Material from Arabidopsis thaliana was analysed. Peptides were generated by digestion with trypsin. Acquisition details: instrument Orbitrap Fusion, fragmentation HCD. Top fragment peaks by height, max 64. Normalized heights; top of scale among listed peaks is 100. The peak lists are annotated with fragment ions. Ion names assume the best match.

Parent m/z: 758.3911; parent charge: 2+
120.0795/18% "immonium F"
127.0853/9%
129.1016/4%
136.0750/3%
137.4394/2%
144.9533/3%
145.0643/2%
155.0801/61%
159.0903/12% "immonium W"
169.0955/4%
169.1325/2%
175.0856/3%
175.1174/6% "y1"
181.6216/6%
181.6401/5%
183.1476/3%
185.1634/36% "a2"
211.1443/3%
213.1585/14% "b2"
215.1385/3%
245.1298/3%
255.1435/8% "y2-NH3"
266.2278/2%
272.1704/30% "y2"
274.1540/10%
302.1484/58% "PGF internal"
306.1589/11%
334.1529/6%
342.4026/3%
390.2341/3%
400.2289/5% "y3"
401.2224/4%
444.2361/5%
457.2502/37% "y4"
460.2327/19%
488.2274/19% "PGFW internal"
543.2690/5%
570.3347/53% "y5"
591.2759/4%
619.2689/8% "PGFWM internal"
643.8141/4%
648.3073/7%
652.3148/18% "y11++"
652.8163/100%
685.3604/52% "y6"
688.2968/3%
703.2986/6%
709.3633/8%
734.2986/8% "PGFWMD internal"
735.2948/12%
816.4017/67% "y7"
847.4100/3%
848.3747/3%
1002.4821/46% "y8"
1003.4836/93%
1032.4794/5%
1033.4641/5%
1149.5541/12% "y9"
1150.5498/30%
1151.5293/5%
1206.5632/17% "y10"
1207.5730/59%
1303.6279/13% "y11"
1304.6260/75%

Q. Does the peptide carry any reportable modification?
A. No, none.

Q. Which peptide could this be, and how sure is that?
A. VLPGFWMDIGQPR (very strong, 99%)

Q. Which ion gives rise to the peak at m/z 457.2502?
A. That peak, m/z 457.2502, is y4: the last 4 residues (GQPR), charge 1+.

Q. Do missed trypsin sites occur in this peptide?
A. None present.